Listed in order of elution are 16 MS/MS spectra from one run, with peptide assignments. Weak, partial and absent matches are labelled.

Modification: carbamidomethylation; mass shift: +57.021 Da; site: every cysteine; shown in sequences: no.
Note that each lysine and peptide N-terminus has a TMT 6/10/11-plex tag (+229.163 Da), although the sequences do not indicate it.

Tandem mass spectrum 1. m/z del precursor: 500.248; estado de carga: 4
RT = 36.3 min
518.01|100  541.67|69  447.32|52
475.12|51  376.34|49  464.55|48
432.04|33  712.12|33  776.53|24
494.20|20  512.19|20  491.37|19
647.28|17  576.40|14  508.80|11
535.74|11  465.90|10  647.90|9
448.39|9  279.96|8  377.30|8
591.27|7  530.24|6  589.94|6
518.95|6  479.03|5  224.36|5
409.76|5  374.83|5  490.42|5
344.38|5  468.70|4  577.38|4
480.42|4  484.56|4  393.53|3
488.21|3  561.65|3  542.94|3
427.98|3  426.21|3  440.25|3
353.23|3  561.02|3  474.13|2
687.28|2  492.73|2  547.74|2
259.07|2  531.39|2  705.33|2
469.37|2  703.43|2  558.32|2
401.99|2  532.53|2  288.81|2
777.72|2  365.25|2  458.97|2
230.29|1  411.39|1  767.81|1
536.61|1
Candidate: YHPDHNQGDEEAK 90%
Mods: only the fixed ones; Monoisotopic mass: 1996.9645 Da; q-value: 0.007; Source protein: Molecular chaperone DnaJ (PAPYR_762, A0ABQ8UUE5)
Peak assignments:
- 376.34: y1
- 447.32: y2
- 576.40: y3
- 530.24: b2
- 589.94: b8++
- 647.28: b9++
- 432.04: b9+++
- 712.12: b10++
- 475.12: b10+++
- 776.53: b11++
- 518.01: b11+++
- 541.67: b12+++
- 494.20: y7-H2O++
- 512.19: b2-H2O or b11-H2O+++
- 377.30: y1 iso1
- 448.39: y2 iso1
- 531.39: b2 iso1
- 577.38: y3 iso1

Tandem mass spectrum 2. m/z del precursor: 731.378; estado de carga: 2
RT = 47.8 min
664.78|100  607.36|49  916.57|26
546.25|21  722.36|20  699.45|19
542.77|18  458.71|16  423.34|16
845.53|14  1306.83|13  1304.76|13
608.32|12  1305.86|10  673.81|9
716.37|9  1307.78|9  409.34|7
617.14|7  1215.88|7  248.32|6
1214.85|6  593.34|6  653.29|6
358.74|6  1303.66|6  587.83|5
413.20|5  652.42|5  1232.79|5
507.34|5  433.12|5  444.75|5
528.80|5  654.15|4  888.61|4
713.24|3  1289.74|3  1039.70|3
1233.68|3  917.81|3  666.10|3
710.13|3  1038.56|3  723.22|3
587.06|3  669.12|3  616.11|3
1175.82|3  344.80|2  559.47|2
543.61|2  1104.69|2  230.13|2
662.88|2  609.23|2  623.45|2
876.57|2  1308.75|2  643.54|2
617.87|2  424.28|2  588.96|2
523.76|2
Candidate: not identified

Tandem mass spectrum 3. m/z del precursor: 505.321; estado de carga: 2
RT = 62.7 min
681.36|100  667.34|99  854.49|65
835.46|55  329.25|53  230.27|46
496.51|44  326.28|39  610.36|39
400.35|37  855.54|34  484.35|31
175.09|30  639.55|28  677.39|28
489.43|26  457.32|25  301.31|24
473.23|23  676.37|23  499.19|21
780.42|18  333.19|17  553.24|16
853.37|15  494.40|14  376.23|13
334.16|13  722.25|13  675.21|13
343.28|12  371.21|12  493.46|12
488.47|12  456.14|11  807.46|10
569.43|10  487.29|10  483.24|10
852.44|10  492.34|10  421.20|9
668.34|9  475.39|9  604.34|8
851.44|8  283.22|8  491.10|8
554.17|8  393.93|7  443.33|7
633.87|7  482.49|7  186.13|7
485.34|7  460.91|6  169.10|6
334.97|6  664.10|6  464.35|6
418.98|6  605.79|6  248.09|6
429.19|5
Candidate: VAGPLPAR 85%
Mods: only the fixed ones; Monoisotopic mass: 1008.6283 Da; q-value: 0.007; Source protein: AAA ATPase midasin (PAPYR_4090, A0ABQ8UKG5)
Peak assignments:
- 175.09: y1
- 343.28: y3
- 456.14: y4
- 553.24: y5
- 610.36: y6
- 681.36: y7
- 329.25: b1
- 400.35: b2
- 457.32: b3
- 667.34: b5
- 835.46: b7
- 301.31: a1
- 429.19: a3
- 807.46: a7
- 496.51: parent-H2O++
- 554.17: y5 iso1
- 668.34: b5 iso1

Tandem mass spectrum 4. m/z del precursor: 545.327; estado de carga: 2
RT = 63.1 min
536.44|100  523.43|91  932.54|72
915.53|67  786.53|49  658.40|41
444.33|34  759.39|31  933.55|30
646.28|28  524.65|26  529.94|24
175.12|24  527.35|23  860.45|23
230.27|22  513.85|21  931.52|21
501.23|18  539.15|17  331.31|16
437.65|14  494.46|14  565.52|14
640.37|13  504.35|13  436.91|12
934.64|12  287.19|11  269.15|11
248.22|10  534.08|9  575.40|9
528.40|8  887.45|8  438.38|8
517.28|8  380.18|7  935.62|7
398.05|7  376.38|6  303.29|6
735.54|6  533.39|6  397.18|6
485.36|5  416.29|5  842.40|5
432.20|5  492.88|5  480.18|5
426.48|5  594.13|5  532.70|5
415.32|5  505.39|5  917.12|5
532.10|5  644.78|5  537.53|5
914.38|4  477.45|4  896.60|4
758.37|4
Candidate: TLTLQER 45%
Peak assignments:
- 175.12: y1
- 432.20: y3
- 646.28: y5
- 759.39: y6
- 380.18: y6++
- 331.31: b1
- 444.33: b2
- 658.40: b4
- 786.53: b5
- 915.53: b6
- 287.19: y2-NH3
- 527.35: b3-H2O
- 640.37: b4-H2O
- 303.29: a1
- 416.29: a2
- 517.28: a3
- 536.44: parent-H2O++
- 528.40: b3-H2O iso1

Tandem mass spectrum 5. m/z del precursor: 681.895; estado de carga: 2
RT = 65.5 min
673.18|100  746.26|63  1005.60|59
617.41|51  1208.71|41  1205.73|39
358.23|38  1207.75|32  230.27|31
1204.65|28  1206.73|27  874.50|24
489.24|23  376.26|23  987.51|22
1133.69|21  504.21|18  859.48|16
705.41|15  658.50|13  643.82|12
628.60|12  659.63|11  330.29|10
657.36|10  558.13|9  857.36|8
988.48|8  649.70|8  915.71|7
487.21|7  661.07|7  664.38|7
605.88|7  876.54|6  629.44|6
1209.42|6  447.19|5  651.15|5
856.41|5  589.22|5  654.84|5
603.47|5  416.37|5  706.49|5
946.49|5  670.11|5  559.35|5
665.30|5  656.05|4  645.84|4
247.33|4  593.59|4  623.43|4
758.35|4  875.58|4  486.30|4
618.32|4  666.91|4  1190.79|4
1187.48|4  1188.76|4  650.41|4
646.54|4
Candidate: GGCLEIQK 60%
Peak assignments:
- 376.26: y1
- 617.41: y3
- 859.48: y5
- 504.21: b3
- 987.51: b7
- 358.23: y1-H2O
- 746.26: b5 or y4
- 673.18: parent-H2O++
- 618.32: y3 iso1
- 988.48: b7 iso1

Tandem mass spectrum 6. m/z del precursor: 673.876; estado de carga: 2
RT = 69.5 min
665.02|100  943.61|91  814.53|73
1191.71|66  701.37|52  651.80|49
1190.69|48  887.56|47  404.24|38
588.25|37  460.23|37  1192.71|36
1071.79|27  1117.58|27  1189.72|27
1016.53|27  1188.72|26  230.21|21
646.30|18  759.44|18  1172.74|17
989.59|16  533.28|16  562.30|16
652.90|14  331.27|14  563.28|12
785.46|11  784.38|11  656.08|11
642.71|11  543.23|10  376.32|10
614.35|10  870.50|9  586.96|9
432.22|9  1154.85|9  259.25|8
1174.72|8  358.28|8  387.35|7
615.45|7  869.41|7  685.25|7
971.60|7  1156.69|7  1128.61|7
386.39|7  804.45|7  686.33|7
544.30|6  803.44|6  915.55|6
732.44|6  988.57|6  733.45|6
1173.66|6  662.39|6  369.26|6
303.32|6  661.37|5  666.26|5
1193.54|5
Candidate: TEQLLEQTR 99%
Mods: only the fixed ones; Monoisotopic mass: 1345.7404 Da; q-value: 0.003
Peak assignments:
- 404.24: y3
- 533.28: y4
- 646.30: y5
- 759.44: y6
- 887.56: y7
- 1016.53: y8
- 331.27: b1
- 460.23: b2
- 588.25: b3
- 701.37: b4
- 814.53: b5
- 943.61: b6
- 1172.74: b8
- 259.25: y2-NH3
- 387.35: y3-NH3
- 869.41: y7-H2O
- 870.50: y7-NH3
- 303.32: a1
- 432.22: a2
- 915.55: a6
- 665.02: parent-H2O++
- 1173.66: b8 iso1

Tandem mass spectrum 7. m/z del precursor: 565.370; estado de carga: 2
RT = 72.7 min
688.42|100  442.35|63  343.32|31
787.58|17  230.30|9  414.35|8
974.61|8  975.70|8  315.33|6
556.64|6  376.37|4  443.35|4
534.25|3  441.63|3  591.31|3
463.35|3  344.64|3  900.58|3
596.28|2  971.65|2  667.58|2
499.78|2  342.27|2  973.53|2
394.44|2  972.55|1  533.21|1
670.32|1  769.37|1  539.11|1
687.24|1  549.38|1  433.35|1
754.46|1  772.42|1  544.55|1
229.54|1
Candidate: LVPGASK 95%
Mods: only the fixed ones; Monoisotopic mass: 1128.7272 Da; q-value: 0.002; Source protein: 5'-3' exoribonuclease (PAPYR_5713, A0ABQ8UGZ1)
Peak assignments:
- 376.37: y1
- 463.35: y2
- 534.25: y3
- 591.31: y4
- 688.42: y5
- 344.64: y5++
- 787.58: y6
- 343.32: b1
- 442.35: b2
- 596.28: b4
- 315.33: a1
- 414.35: a2
- 556.64: parent-H2O++
- 443.35: b2 iso1

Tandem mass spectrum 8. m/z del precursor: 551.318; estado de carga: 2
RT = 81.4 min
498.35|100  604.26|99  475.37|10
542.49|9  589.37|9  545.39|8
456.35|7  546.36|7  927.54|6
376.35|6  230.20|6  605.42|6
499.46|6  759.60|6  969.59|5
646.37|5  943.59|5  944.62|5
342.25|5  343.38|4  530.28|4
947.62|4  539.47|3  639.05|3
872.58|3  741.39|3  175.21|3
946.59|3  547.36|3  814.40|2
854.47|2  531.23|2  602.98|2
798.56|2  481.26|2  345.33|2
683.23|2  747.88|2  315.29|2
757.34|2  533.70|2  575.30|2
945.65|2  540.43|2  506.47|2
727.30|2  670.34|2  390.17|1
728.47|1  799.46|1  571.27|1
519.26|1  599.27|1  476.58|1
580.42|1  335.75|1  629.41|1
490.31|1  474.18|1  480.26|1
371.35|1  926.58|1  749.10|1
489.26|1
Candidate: CVDPLLR 45%
Peak assignments:
- 175.21: y1
- 498.35: y4
- 604.26: b3
- 814.40: b5
- 927.54: b6
- 542.49: parent-H2O++
- 499.46: y4 iso1
- 605.42: b3 iso1

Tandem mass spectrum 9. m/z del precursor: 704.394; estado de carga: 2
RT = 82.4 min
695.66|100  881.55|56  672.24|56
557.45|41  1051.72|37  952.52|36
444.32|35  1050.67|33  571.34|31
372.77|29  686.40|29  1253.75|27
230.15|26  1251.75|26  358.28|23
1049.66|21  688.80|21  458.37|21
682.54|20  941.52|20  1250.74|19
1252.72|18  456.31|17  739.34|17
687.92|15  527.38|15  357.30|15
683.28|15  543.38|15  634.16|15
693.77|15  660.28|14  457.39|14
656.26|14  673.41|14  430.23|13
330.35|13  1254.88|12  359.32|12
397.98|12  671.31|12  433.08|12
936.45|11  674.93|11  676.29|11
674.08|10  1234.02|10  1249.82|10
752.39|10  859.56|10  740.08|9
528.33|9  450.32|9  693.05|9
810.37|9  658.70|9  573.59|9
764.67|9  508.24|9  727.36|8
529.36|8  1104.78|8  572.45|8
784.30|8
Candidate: QGGALATLYER 90%
Mods: only the fixed ones; Monoisotopic mass: 1406.7721 Da; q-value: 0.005; Source protein: 2'-5' RNA ligase (PAPYR_8858, A0ABQ8UF59)
Peak assignments:
- 752.39: y6
- 936.45: y8
- 1050.67: y10
- 358.28: b1
- 543.38: b4
- 656.26: b5
- 727.36: b6
- 941.52: b8
- 1104.78: b9
- 450.32: y3-NH3
- 810.37: b7-H2O
- 330.35: a1
- 444.32: a3
- 695.66: parent-H2O++

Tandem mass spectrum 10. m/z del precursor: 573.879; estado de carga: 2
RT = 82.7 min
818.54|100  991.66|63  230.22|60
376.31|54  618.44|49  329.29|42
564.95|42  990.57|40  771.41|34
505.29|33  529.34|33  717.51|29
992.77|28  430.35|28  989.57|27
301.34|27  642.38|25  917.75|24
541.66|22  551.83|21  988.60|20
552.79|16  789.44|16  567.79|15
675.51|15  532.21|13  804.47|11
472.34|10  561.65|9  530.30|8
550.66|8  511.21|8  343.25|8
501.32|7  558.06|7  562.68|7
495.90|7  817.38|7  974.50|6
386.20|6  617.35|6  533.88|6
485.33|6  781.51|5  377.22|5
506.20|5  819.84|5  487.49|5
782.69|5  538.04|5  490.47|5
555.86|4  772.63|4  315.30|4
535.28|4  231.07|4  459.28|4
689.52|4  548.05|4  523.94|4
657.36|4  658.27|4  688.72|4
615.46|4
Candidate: no confident match

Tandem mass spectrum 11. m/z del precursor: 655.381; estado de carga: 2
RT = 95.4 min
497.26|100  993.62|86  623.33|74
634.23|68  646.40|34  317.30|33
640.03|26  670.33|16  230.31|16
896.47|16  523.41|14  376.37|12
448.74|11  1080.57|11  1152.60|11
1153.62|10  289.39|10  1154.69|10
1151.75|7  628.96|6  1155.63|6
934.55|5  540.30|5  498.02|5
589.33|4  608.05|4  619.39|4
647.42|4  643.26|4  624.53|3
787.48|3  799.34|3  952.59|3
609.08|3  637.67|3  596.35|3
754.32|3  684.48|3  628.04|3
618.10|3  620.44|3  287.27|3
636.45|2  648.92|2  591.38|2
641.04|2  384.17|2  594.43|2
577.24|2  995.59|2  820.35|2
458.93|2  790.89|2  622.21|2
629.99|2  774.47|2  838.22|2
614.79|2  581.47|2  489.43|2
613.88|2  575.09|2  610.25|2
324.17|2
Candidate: SPPEFFK 95%
Mods: only the fixed ones; Monoisotopic mass: 1308.7484 Da; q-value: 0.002; Source protein: Spermatogenesis-associated protein 4 (PAPYR_128, A0ABQ8UUY2)
Peak assignments:
- 376.37: y1
- 523.41: y2
- 670.33: y3
- 896.47: y5
- 448.74: y5++
- 993.62: y6
- 497.26: y6++
- 317.30: b1
- 787.48: b5
- 934.55: b6
- 289.39: a1
- 646.40: parent-H2O++

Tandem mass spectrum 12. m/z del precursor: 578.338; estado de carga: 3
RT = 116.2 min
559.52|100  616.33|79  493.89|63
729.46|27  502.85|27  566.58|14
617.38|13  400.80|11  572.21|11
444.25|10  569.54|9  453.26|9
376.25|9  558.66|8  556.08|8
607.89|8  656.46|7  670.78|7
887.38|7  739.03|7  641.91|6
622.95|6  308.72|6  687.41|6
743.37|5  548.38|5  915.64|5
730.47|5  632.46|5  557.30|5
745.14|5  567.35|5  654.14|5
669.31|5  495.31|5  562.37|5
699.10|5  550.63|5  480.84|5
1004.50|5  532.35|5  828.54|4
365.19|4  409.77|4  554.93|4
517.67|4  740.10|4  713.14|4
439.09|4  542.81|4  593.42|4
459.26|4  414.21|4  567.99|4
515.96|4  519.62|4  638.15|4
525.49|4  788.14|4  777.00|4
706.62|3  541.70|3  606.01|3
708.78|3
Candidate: STVTSLSVLPSLGSR 98%
Mods: only the fixed ones; Monoisotopic mass: 1731.9934 Da; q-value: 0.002; Source protein: Phospholipase carboxylesterase (PAPYR_3797, A0ABQ8ULL1)
Peak assignments:
- 616.33: y6
- 729.46: y7
- 828.54: y8
- 915.64: y9
- 558.66: y11++
- 453.26: b7++
- 1004.50: b8
- 502.85: b8++
- 559.52: b9++
- 687.41: b5-H2O
- 444.25: b7-H2O++
- 493.89: b8-H2O++
- 617.38: y6 iso1
- 730.47: y7 iso1

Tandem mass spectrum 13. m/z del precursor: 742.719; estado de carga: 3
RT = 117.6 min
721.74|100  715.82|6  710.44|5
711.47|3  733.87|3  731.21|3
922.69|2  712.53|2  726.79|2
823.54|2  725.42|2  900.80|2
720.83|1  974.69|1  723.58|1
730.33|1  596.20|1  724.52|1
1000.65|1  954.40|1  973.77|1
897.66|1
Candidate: unidentified

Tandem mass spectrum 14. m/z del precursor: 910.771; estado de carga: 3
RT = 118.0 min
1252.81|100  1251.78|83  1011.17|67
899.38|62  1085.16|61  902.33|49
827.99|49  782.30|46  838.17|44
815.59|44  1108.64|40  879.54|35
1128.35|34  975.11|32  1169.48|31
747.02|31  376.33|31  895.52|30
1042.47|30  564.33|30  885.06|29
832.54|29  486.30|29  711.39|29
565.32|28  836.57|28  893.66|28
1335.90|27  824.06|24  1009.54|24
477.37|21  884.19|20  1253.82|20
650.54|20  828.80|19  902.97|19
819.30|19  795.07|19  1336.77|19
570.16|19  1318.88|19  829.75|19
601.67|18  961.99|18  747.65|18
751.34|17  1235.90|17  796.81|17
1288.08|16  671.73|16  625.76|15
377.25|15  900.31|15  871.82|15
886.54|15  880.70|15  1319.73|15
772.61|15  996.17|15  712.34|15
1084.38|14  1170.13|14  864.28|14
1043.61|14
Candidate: FTSDSFNSEQESTMGAAFSTK 75%
Peak assignments:
- 376.33: y1
- 477.37: y2
- 564.33: y3
- 711.39: y4
- 782.30: y5
- 751.34: b11++
- 795.07: b12++
- 975.11: b16++
- 712.34: y4 iso1

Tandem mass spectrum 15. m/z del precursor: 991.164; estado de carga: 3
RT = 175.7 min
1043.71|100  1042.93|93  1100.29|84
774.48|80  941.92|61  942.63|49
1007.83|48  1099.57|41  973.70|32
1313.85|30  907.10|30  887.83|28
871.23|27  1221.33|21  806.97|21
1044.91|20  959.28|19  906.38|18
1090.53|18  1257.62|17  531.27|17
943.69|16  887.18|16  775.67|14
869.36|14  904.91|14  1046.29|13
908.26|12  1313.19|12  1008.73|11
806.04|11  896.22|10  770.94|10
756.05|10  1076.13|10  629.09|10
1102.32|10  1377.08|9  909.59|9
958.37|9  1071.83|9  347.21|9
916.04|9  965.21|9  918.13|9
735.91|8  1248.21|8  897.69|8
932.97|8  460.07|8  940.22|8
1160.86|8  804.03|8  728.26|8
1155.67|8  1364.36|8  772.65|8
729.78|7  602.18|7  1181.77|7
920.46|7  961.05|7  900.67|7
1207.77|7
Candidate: not identified

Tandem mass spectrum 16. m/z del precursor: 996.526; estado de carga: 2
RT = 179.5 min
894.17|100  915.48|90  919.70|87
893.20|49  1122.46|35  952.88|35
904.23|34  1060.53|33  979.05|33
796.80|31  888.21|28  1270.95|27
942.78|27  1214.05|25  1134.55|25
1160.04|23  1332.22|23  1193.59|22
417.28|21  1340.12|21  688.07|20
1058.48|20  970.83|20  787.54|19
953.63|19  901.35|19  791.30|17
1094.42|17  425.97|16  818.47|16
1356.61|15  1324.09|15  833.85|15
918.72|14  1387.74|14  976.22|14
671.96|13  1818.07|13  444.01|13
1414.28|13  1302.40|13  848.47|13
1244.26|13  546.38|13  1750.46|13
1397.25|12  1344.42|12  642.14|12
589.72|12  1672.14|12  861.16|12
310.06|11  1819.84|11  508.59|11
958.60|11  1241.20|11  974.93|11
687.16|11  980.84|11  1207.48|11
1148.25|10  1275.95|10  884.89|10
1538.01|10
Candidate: not identified

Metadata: This one is from Paratrimastix pyriformis. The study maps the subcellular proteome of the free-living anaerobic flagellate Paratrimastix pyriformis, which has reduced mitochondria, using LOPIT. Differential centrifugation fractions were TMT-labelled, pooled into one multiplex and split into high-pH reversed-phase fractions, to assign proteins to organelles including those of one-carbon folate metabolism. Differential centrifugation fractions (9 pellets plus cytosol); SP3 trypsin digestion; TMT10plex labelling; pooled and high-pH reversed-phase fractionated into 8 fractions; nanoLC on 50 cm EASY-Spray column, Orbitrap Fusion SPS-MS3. Peptides were generated by digestion with trypsin. Fragmentation: CID; instrument: Orbitrap Fusion. Fragment tolerance: 0.5 m/z.